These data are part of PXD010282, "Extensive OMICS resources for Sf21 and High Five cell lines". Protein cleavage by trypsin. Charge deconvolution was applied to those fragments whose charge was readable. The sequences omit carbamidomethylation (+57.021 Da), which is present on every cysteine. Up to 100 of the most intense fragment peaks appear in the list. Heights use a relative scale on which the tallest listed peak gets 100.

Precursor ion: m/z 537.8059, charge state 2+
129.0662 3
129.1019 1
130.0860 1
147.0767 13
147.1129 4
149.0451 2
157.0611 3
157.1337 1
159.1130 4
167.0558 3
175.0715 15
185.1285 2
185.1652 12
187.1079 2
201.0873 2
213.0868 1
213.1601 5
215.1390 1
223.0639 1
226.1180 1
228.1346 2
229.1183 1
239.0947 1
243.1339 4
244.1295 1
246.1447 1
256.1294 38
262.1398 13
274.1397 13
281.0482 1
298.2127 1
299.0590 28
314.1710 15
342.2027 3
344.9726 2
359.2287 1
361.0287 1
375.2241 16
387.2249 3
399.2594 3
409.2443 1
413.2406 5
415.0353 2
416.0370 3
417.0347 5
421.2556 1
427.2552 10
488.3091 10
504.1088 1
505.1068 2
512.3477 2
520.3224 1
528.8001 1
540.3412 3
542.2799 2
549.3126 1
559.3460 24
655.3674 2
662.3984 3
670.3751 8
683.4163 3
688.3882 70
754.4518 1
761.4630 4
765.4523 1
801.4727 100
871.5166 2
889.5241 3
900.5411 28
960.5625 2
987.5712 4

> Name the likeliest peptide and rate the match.
SSVIEALLDK
Probability: 99%

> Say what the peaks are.
* 129.1019 = y1-H2O
* 130.0860 = y1-NH3
* 147.0767 = a2
* 147.1129 = y1
* 157.0611 = b2-H2O
* 157.1337 = int AL-CO
* 159.1130 = int SV-CO
* 175.0715 = b2
* 185.1285 = int AL
* 185.1652 = int VI-CO
* 187.1079 = int SV
* 201.0873 = int EA
* 213.1601 = int VI
* 215.1390 = int IE-CO
* 229.1183 = int LD
* 243.1339 = int IE
* 244.1295 = y2-H2O
* 246.1447 = a3
* 256.1294 = b3-H2O
* 262.1398 = y2
* 274.1397 = b3
* 298.2127 = int ALL
* 314.1710 = int IEA
* 342.2027 = int VIE
* 359.2287 = a4
* 375.2241 = y3
* 387.2249 = b4
* 413.2406 = int VIEA
* 427.2552 = int IEAL
* 488.3091 = y4
* 528.8001 = parent-H2O 2+
* 559.3460 = y5
* 670.3751 = y6-H2O
* 688.3882 = y6
* 801.4727 = y7
* 900.5411 = y8
* 987.5712 = y9